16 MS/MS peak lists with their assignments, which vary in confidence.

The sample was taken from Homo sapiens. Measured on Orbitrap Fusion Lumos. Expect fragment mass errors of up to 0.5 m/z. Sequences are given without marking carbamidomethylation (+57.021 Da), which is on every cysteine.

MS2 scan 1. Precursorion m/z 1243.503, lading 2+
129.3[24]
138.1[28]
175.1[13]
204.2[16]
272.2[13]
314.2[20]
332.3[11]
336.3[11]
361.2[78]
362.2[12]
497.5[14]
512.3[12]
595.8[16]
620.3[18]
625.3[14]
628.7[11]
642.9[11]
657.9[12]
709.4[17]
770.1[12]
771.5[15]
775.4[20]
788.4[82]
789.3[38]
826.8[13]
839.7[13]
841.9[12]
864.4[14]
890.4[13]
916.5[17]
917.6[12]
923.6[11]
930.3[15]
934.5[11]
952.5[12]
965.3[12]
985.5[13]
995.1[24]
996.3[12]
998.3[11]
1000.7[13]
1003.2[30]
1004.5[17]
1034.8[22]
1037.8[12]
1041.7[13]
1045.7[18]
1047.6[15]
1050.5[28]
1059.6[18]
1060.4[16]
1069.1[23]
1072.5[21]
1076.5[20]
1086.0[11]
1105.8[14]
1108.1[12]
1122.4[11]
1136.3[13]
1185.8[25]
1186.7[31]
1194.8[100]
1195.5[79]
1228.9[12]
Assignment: unassigned
Measured neutral mass: 2484.991 Da

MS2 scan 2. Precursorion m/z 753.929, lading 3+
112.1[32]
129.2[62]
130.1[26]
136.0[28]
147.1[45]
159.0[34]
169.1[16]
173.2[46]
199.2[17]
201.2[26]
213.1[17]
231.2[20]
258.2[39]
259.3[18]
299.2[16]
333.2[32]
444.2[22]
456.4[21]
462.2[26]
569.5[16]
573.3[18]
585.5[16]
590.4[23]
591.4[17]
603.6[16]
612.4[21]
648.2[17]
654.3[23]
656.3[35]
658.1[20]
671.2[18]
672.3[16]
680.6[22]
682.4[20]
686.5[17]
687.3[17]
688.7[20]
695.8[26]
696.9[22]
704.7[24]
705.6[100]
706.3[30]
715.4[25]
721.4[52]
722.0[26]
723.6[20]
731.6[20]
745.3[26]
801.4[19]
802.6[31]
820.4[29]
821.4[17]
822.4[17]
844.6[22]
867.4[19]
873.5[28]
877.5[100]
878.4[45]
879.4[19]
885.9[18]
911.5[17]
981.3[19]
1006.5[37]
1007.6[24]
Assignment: TGVTSTS[Phospho]DS[Phospho]EEEGDDQEGEK, 0.15; TGVTS[Phospho]TSDS[Phospho]EEEGDDQEGEK, 0.15; TGVTS[Phospho]TS[Phospho]DSEEEGDDQEGEK, 0.10; TGVTST[Phospho]SDS[Phospho]EEEGDDQEGEK, 0.10
Positional isomers that this scan does not fully resolve.
Measured neutral mass: 2258.765 Da
Explained peaks, assuming the first: 129.2 y1-H2O, 147.1 y1, 159.0 b2, 258.2 b3, 333.2 y3, 462.2 y4, 573.3 y5-NH3, 590.4 y5, 721.4 precursor-H3PO4+++, 801.4 a8, 820.4 y7, 821.4 y7 M+1, 877.5 y8, 878.4 y8 M+1, 1006.5 y9, 1007.6 y9 M+1

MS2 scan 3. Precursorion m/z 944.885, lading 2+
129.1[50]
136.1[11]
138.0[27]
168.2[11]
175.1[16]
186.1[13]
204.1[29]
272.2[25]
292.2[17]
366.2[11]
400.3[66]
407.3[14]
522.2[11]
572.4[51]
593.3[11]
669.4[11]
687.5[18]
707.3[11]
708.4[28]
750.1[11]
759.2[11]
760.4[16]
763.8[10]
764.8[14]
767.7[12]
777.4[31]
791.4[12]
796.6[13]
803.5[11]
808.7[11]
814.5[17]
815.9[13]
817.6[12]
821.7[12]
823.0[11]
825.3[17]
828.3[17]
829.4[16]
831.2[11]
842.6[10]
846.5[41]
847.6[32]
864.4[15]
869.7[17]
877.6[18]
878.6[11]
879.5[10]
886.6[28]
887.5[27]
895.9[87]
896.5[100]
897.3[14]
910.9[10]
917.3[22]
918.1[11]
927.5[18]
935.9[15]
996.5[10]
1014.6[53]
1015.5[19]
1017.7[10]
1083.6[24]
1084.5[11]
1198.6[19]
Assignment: YKDDADS[Phospho]PTEDGDKPR, 0.99
Protein: E3 ubiquitin-protein ligase MGRN1 (MGRN1, O60291)
Location: 100-115
Measured neutral mass: 1887.755 Da
Explained peaks: 175.1 y1, 272.2 y2, 292.2 b2, 400.3 y3, 407.3 b3, 522.2 b4, 572.4 y5, 593.3 b5, 687.5 y6, 708.4 b6, 760.4 b14-H3PO4++, 777.4 b7-H3PO4, 895.9 precursor-H3PO4++, 935.9 precursor-H2O++, 996.5 y9-H2O, 1014.6 y9, 1015.5 y9 M+1, 1083.6 y10-H3PO4, 1084.5 y10-H3PO4 M+1, 1198.6 y11-H3PO4

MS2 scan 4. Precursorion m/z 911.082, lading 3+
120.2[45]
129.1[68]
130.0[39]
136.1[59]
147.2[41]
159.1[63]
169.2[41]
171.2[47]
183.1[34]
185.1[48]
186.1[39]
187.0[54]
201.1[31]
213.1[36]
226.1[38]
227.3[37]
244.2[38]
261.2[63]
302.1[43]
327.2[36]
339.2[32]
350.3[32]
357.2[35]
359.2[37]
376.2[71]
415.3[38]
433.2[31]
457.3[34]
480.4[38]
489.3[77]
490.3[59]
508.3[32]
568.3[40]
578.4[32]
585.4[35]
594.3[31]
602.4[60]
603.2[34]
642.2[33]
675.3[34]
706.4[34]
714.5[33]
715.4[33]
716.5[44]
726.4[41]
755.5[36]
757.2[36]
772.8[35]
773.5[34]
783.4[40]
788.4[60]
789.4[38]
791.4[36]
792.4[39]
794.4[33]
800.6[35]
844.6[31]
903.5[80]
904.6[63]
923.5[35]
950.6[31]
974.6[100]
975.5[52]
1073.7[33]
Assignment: TGNAYLTAELST[Phospho]PDGSVADGEILDNK, 0.60; TGNAYLTAELS[Phospho]TPDGSVADGEILDNK, 0.25; TGNAYLTAELSTPDGS[Phospho]VADGEILDNK, 0.10
Positional isomers that this scan does not fully resolve.
Protein: Tripartite motif-containing protein 2 (TRIM2, Q9C040)
Location: 360-385
Measured neutral mass: 2730.224 Da
Explained peaks, assuming the first: 129.1 y1-H2O, 136.1 Imm-Y, 147.2 y1, 159.1 b2, 261.2 y2, 376.2 y3, 489.3 y4, 602.4 y5, 788.4 y7, 789.4 y7 M+1, 792.4 b8, 903.5 y8, 974.6 y9, 975.5 y9 M+1

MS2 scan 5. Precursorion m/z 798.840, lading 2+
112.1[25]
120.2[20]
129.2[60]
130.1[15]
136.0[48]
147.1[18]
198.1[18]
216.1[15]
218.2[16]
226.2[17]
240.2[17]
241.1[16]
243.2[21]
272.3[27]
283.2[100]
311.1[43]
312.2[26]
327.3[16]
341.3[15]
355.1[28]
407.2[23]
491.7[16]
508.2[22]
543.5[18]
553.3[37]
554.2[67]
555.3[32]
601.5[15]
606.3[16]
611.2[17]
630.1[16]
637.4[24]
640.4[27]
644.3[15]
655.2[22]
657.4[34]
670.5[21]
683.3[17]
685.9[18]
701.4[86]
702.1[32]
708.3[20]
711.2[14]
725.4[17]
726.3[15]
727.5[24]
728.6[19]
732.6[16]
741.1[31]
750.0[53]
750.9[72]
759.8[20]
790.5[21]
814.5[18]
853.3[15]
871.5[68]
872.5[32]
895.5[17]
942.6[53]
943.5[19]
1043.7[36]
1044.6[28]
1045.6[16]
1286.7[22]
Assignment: FYY[Phospho]TAGSSSPTHAK, 0.99
Protein: Claudin-11 (CLDN11, O75508)
Location: 190-203
Measured neutral mass: 1595.665 Da
Explained peaks: 129.2 y1-H2O, 136.0 Imm-Y, 147.1 y1, 218.2 y2, 283.2 a2, 311.1 b2, 355.1 y3, 553.3 y5, 554.2 b3, 555.3 b3 M+1, 640.4 y6, 655.2 b4, 708.3 b5-H2O, 725.4 y13++, 726.3 b5, 727.5 y7, 814.5 y8, 871.5 y9, 872.5 y9 M+1, 942.6 y10, 943.5 y10 M+1, 1043.7 y11, 1044.6 y11 M+1, 1286.7 y12

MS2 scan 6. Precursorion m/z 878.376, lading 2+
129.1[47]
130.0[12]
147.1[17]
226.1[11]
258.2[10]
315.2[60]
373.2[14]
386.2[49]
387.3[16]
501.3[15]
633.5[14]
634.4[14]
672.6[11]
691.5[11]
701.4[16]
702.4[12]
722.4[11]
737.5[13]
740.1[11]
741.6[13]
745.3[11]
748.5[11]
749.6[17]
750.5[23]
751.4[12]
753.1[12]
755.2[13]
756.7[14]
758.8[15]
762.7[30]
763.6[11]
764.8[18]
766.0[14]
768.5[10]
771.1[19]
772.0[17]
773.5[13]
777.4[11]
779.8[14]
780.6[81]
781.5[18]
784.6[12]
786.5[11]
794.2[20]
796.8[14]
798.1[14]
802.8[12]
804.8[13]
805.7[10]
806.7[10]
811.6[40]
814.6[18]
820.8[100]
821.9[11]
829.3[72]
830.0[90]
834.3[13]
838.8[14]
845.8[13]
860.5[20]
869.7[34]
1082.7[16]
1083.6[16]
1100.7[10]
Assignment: ASTDNS[Phospho]PSSKAEDAPAK, 0.70; ASTDNSPSS[Phospho]KAEDAPAK, 0.15; ASTDNSPS[Phospho]SKAEDAPAK, 0.10
Positional isomers that this scan does not fully resolve.
Protein: Neuromodulin (GAP43, P17677)
Location: 146-162
Measured neutral mass: 1754.737 Da
Explained peaks, assuming the first: 129.1 y1-H2O, 147.1 y1, 315.2 y3, 386.2 y4, 387.3 y4 M+1, 501.3 y5, 691.5 y13++, 701.4 y7, 750.5 y15-H3PO4++, 869.7 precursor-H2O++

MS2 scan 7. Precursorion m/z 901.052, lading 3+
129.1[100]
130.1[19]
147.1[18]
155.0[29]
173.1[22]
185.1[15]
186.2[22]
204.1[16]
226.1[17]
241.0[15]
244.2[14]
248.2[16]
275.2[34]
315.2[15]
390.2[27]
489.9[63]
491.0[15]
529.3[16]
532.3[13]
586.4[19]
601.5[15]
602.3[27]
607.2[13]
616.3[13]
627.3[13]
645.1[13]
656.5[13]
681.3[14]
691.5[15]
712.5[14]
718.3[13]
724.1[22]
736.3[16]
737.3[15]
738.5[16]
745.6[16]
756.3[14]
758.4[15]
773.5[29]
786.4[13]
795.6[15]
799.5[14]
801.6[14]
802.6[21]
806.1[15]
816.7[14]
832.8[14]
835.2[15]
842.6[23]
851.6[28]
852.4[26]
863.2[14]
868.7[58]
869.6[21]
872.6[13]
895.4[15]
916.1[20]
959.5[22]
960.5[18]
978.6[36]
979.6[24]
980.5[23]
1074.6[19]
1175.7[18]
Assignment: LSTDDLKT[Phospho]EEEGKTDGEGNPDDGAK, 0.60; LSTDDLKTEEEGKT[Phospho]DGEGNPDDGAK, 0.30; LS[Phospho]TDDLKTEEEGKTDGEGNPDDGAK, 0.05
Positional isomers that this scan does not fully resolve.
Protein: Sodium channel regulatory subunit beta-2 (SCN2B, O60939)
Location: 191-215
Measured neutral mass: 2700.134 Da
Explained peaks, assuming the first: 129.1 y1-H2O, 147.1 y1, 275.2 y3, 390.2 y4, 532.3 b5, 602.3 y6, 745.6 y15++, 773.5 b7, 851.6 b16-H3PO4++, 868.7 precursor-H3PO4+++, 895.4 precursor-H2O+++, 916.1 b17-H3PO4++ or y18-H3PO4++, 959.5 y10, 1074.6 y11

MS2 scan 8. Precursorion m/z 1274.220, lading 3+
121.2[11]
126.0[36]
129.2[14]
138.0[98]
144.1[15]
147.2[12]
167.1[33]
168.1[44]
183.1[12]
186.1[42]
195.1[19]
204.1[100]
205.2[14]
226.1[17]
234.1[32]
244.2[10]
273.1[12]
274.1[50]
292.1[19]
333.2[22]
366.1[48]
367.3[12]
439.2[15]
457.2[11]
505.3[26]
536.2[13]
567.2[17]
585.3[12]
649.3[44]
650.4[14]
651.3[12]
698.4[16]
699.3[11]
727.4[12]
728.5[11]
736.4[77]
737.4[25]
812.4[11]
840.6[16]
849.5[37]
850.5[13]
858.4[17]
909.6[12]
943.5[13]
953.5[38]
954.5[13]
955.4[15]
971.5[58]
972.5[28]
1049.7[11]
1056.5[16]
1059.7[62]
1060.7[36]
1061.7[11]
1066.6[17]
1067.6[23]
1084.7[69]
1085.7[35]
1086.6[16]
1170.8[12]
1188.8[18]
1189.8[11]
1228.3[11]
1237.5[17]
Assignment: none found
Measured neutral mass: 3819.638 Da

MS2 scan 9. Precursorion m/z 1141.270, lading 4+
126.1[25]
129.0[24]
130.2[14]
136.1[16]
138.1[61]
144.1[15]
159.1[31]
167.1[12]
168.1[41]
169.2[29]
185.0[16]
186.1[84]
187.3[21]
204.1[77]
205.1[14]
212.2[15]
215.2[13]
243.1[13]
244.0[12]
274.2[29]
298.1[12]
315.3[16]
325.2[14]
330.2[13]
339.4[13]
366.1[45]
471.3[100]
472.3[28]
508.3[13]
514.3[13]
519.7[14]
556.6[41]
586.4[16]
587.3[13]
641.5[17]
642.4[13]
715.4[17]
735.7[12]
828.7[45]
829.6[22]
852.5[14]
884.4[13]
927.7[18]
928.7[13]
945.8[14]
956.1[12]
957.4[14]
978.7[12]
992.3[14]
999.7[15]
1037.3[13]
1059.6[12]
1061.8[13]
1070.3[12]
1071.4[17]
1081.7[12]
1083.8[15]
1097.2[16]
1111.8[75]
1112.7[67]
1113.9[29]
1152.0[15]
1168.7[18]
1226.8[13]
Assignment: unassigned
Measured neutral mass: 4561.051 Da

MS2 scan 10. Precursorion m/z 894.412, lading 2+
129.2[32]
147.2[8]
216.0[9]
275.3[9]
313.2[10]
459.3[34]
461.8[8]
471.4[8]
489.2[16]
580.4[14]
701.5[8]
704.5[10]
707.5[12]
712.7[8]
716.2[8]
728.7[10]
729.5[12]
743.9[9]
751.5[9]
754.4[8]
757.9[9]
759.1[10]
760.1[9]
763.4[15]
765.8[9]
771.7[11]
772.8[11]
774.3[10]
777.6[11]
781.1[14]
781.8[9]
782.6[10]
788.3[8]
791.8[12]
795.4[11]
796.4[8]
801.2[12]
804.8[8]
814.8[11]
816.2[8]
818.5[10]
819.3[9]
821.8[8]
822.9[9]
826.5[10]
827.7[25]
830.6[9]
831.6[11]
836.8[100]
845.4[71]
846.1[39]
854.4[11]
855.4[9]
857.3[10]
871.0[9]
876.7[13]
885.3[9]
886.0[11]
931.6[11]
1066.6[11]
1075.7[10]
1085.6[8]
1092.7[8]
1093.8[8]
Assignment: KSTGDSQNLGSSS[Phospho]PSKK, 0.75; KSTGDSQNLGSS[Phospho]SPSKK, 0.15; KSTGDSQNLGS[Phospho]SSPSKK, 0.05
Positional isomers that this scan does not fully resolve.
Protein: Growth arrest-specific protein 7 (GAS7, O60861)
Location: 151-167
Measured neutral mass: 1786.809 Da
Explained peaks, assuming the first: 129.2 y1-H2O, 147.2 y1, 216.0 b2, 275.3 y2, 459.3 y4, 471.4 b5-H2O, 489.2 b5, 704.5 b7, 818.5 b8, 830.6 y16++, 845.4 precursor-H3PO4++, 857.3 y8, 885.3 precursor-H2O++, 931.6 b9, 1075.7 b11

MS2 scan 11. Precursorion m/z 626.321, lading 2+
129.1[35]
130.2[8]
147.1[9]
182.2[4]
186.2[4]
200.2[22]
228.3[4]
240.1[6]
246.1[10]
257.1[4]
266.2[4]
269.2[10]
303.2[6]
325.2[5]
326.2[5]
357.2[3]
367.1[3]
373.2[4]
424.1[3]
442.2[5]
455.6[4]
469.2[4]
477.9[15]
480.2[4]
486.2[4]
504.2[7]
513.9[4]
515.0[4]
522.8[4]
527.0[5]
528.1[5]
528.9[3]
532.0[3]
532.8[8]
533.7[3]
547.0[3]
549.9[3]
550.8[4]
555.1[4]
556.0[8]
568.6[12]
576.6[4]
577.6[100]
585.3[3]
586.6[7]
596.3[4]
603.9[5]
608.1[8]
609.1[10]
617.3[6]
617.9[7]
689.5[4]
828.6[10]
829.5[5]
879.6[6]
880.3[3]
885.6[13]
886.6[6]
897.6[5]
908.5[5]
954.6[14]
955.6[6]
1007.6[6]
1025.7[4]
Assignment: KGTSKT[Phospho]PVPEK, 0.45; KGT[Phospho]SKTPVPEK, 0.35
Positional isomers that this scan does not fully resolve.
Measured neutral mass: 1250.627 Da
Explained peaks, assuming the first: 129.1 y1-H2O, 147.1 y1, 186.2 b2, 269.2 b3-H2O, 357.2 b4-NH3, 373.2 y3, 577.6 precursor-H3PO4++, 585.3 b6-H3PO4, 879.6 b8, 1007.6 b10-H3PO4, 1025.7 y10-H3PO4

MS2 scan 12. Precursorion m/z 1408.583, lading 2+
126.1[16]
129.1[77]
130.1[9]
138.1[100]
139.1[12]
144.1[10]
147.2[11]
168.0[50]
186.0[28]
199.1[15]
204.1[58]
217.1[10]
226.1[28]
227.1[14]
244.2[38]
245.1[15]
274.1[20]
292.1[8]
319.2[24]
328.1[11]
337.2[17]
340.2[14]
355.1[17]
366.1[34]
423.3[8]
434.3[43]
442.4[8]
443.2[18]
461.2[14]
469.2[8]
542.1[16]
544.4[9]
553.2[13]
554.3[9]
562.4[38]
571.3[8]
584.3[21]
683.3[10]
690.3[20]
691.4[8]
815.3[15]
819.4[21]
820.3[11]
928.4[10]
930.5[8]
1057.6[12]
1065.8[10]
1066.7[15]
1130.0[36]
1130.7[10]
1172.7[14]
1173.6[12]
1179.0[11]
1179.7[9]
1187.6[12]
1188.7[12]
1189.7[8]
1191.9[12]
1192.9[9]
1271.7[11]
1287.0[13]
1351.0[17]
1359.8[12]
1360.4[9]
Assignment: none found
Measured neutral mass: 2815.151 Da

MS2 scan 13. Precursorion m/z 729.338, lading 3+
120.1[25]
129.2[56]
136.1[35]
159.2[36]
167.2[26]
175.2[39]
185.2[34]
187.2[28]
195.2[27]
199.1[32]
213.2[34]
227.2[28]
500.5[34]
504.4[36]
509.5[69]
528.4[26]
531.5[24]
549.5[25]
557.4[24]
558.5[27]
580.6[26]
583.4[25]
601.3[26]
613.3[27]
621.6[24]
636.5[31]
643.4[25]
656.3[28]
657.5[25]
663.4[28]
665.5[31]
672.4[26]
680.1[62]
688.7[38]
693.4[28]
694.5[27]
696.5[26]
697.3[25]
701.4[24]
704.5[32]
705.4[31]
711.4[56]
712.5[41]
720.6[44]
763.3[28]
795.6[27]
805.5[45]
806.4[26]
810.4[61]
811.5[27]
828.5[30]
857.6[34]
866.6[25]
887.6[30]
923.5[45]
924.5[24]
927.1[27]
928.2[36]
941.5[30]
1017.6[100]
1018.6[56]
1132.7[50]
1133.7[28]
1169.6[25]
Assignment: RGS[Phospho]GDTSSLIDPDTSLSELR, 0.45; RGSGDT[Phospho]SSLIDPDTSLSELR, 0.35; RGSGDTS[Phospho]SLIDPDTSLSELR, 0.10
Positional isomers that this scan does not fully resolve.
Protein: Leucine-rich repeat flightless-interacting protein 2 (LRRFIP2, Q9Y608)
Location: 326-345
Measured neutral mass: 2184.992 Da
Explained peaks, assuming the first: 129.2 a1, 175.2 y1, 504.4 y4, 509.5 y9++, 643.4 b7-H3PO4, 680.1 y12++, 704.5 y6, 805.5 y7, 806.4 y7 M+1, 810.4 b8-H2O, 811.5 b8-H2O M+1, 828.5 b8, 923.5 b9-H2O, 941.5 b9, 1017.6 y9, 1018.6 y9 M+1, 1132.7 y10, 1133.7 y10 M+1, 1169.6 b11

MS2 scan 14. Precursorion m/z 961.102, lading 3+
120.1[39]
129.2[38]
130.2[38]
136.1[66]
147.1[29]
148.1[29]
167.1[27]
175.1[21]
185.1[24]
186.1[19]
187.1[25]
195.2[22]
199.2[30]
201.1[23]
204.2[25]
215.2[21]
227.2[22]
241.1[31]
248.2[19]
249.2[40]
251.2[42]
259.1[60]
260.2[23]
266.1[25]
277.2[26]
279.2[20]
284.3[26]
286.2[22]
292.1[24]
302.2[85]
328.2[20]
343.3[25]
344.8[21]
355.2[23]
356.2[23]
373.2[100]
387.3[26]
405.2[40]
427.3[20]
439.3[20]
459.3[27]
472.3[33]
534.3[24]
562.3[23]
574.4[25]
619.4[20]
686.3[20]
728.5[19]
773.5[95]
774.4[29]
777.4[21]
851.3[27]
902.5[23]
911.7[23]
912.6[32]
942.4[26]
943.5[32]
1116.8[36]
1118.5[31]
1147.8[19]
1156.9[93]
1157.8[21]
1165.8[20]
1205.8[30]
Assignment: no reliable match
Measured neutral mass: 2880.284 Da

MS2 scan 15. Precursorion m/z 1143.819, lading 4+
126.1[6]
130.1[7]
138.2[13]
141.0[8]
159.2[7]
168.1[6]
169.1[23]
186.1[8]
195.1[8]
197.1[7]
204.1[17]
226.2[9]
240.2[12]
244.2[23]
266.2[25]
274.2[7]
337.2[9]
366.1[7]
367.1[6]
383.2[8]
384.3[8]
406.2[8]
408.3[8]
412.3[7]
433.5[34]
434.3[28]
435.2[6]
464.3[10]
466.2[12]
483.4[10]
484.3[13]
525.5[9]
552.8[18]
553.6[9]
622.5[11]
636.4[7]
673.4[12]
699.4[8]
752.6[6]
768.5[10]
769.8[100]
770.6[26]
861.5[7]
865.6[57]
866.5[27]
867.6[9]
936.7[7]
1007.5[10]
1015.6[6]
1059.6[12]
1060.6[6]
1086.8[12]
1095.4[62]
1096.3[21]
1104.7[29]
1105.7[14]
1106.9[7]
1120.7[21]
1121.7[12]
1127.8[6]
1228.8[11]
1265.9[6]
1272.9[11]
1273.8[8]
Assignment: unidentified
Measured neutral mass: 4571.247 Da

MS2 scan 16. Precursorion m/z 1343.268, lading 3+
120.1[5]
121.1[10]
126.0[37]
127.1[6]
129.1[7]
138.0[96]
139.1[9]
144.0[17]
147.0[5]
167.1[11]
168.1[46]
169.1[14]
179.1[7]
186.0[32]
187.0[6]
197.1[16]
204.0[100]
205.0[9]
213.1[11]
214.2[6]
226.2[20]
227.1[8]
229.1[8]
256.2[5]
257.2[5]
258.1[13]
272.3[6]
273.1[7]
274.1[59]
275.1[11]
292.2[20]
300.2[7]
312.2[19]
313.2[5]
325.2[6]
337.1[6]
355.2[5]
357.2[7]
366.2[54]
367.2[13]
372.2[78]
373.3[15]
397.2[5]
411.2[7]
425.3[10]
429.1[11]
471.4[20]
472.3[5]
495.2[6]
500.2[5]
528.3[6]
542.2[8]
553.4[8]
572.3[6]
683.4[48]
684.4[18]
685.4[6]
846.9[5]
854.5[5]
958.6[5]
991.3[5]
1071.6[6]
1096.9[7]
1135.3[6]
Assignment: not identified
Measured neutral mass: 4026.782 Da